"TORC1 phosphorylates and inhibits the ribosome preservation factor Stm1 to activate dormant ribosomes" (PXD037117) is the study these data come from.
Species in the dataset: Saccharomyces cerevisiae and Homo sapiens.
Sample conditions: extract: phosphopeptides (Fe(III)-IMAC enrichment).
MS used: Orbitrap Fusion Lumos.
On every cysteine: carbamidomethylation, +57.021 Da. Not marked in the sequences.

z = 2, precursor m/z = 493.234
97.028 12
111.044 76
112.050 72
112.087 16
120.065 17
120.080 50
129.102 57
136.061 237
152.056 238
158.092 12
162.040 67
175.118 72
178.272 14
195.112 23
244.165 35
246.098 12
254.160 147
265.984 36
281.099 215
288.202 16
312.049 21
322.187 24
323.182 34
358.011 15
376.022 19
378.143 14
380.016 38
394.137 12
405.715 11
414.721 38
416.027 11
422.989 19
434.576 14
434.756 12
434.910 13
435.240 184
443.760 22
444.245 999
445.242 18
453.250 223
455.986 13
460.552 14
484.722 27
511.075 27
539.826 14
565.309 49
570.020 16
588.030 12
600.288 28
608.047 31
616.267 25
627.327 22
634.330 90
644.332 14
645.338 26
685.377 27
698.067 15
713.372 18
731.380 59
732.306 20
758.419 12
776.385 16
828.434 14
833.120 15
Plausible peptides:
1) RPS[Phospho]YNIR (99%)
PTMs: phosphorylation on S3; Formula: C39H65N14O14P; Calculated mass: 984.4542 Da; Explained intensity: 42%; Neutral mass: 984.453 Da
Peak identities:
ion	m/z
prec-H3PO4^2	444.245
b2	254.160
y5-H3PO4	634.330
y1	175.118
y6-H3PO4	731.380
y4	565.309
b3-H3PO4	323.182
b5-H3PO4	600.288
prec-NH3^2	484.722
y5	732.306
b6-H3PO4	713.372
y2	288.202
imm. R-NH3	112.087
y1-NH3	158.092